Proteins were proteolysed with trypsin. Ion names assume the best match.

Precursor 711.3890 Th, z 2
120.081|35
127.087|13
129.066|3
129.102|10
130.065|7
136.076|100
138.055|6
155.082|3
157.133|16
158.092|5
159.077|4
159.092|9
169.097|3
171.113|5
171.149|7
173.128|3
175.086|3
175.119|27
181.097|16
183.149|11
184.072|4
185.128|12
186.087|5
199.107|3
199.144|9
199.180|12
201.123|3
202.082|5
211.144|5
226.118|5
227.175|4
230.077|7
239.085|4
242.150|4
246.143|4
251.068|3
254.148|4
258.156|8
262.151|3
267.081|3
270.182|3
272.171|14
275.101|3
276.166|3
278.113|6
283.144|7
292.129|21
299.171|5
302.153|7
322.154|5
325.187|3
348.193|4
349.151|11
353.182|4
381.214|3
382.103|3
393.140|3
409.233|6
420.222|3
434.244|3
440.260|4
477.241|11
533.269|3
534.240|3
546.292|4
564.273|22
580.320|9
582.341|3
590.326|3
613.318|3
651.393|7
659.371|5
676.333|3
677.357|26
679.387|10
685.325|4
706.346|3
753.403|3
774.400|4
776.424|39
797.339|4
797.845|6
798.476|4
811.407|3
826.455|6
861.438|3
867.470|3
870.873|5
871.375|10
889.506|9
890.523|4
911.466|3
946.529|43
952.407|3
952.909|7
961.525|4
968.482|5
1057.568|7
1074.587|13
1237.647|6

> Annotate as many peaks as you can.
175.119 [y1], 276.166 [y2], 420.222 [y4], 477.241 [y5], 564.273 [y6], 677.357 [y7], 776.424 [y8], 889.506 [y9], 946.529 [y10], 1074.587 [y11], 1237.647 [y12], 185.128 [b2], 348.193 [b3], 533.269 [b5], 158.092 [y1-NH3], 258.156 [y2-H2O], 1057.568 [y11-NH3], 157.133 [a2], 171.113 [GI internal], 173.128 [LS-CO internal], 184.072 [SGG-H2O internal], 186.087 [QG internal], 201.123 [LS internal], 202.082 [SGG internal], 270.182 [GIV internal], 292.129 [YQ internal], 299.171 [QGI internal], 349.151 [YQG internal], 136.076 [Imm-Y]

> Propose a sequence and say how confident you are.
ALYQGIVLSGGSTR, 99%

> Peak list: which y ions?
y1, y2, y4, y5, y6, y7, y8, y9, y10, y11 and y12.